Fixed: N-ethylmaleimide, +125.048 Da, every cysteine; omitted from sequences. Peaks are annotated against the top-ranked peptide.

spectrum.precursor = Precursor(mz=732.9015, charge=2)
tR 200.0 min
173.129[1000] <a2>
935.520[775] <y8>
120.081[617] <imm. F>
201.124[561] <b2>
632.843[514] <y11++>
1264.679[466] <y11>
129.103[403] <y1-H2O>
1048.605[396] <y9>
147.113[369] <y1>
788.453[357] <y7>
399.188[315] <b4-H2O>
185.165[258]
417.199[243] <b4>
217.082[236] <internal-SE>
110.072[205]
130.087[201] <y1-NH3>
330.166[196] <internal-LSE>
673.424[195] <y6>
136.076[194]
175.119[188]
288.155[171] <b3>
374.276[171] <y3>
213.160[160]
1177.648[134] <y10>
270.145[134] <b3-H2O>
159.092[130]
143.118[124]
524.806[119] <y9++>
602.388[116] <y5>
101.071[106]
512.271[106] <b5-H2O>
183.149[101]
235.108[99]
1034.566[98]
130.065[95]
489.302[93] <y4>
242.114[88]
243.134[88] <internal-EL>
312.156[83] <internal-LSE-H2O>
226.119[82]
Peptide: SLSELFDALDKVK
Est. probability: 0.99
Modifications: none
Calculated mass: 1463.7872 Da
Precursor error: +0.9 ppm
Intensity explained: 81%
Bond coverage: 10 of 12
Neutral mass: 1463.788 Da

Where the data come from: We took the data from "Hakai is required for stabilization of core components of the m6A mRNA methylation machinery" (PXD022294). In terms of species, the sample is from Drosophila melanogaster. Sample conditions: strain: S2R+; material: cells; genotype: control knockdown (lacZ dsRNA). Proteolysis: trypsin. Instrument and fragmentation method: Q Exactive Plus, HCD.